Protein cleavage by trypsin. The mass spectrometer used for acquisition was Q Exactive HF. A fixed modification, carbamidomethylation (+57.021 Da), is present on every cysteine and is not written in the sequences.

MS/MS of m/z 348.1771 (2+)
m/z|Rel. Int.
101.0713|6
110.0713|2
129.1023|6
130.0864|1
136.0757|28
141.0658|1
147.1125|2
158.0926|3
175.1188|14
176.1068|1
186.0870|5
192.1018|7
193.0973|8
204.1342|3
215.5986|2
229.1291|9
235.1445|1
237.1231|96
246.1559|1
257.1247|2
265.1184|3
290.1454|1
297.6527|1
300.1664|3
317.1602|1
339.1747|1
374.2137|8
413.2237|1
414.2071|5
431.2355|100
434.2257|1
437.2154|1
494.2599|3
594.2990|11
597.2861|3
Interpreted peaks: 136.0757 (Imm-Y) | 158.0926 (y(1)-NH3) | 175.1188 (y(1)) | 186.0870 (int(GGA)) | 229.1291 (y(2)-NH3) | 237.1231 (a(2)) | 246.1559 (y(2)) | 257.1247 (int(GGAA)) | 265.1184 (b(2)) | 297.6527 (y(6)(2+)) | 300.1664 (y(3)-NH3) | 339.1747 (precursor-H2O(2+)) | 374.2137 (y(4)) | 414.2071 (y(5)-NH3) | 431.2355 (y(5)) | 594.2990 (y(6))
Ranked matches:
1. TYGGAAR, confident
Modifications: none | Molecular formula: C29H46N10O10 | Precursor mass error: -0.3 ppm | Share of listed intensity explained: 84% | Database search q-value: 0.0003 | Precursor neutral mass: 694.340 Da | Residues the ladder does not order: G4-A5